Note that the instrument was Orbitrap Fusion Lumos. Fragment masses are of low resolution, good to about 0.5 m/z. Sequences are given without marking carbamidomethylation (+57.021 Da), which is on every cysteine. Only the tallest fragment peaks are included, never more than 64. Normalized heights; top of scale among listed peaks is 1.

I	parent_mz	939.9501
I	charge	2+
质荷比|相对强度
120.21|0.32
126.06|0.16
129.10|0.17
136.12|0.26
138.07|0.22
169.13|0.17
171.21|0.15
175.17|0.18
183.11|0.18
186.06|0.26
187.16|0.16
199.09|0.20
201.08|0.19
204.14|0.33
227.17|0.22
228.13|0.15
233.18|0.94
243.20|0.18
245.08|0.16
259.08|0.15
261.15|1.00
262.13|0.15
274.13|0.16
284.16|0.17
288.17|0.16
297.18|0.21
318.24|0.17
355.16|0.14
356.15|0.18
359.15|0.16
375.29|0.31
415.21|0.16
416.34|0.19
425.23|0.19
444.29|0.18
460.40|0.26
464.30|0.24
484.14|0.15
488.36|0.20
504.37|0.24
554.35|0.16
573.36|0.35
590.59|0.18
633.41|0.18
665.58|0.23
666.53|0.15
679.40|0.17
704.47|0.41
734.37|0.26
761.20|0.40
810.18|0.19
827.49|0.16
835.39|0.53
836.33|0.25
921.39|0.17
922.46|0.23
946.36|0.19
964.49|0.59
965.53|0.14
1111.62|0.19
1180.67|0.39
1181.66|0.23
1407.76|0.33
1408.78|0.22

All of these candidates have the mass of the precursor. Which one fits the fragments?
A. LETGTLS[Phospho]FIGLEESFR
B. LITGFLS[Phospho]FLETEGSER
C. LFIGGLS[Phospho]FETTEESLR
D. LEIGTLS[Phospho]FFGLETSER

(C)
Match counts for b and y ions: 2 for A, 3 for B, 12 for C and 4 for D.

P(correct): 0.99
Identified fragments:
  120.21 imm. F
  175.17 y1
  233.18 a2
  243.20 b2-H2O
  261.15 b2
  288.17 y2
  375.29 y3
  460.40 a5
  488.36 b5
  504.37 y4
  573.36 a6
  633.41 y5
  704.47 y13-H3PO4^2+
  734.37 y6
  761.20 y14-H3PO4^2+
  810.18 y14^2+
  835.39 y7
  836.33 y7 isotope
  964.49 y8
  965.53 y8 isotope
  1111.62 y9
  1180.67 y10-H3PO4
  1181.66 y10-H3PO4 isotope
  1407.76 y13-H3PO4
  1408.78 y13-H3PO4 isotope